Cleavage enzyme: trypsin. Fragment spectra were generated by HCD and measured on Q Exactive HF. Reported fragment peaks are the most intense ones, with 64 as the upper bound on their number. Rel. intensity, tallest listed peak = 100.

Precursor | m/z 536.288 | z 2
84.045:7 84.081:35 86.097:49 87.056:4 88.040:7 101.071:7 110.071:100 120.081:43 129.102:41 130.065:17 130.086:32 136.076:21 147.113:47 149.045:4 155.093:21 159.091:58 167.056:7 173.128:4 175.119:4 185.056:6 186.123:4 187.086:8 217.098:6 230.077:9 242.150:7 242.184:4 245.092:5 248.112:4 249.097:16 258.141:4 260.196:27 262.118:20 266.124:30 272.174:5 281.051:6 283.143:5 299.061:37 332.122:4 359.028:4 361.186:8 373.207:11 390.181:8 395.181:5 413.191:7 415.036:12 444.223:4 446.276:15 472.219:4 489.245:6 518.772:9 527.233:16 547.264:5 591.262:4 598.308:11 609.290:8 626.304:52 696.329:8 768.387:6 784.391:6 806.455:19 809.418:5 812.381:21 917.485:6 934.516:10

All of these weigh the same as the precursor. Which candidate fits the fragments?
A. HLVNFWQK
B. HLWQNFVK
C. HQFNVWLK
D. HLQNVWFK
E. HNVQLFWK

Candidate C: HQFNVWLK. A count of matched b and y ions gives 2 for A, 3 for B, 10 for C, 2 for D and 2 for E.

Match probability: 99%
Fragment annotation:
84.045,Imm-Q-NH3
84.081,Imm-K-NH3
86.097,Imm-L/I
87.056,Imm-N
101.071,Imm-Q
110.071,Imm-H
120.081,Imm-F
129.102,y1-H2O
130.086,y1-NH3
147.113,y1
159.091,Imm-W
242.184,y2-H2O
248.112,b2-H2O
249.097,b2-NH3
260.196,y2
262.118,int. FN
266.124,b2
361.186,int. FNV
395.181,b3-H2O
413.191,b3
446.276,y3
489.245,int. QFNV
527.233,b4
547.264,int. FNVW
598.308,a5
626.304,b5
784.391,a6
806.455,y6
812.381,b6
917.485,y7-NH3
934.516,y7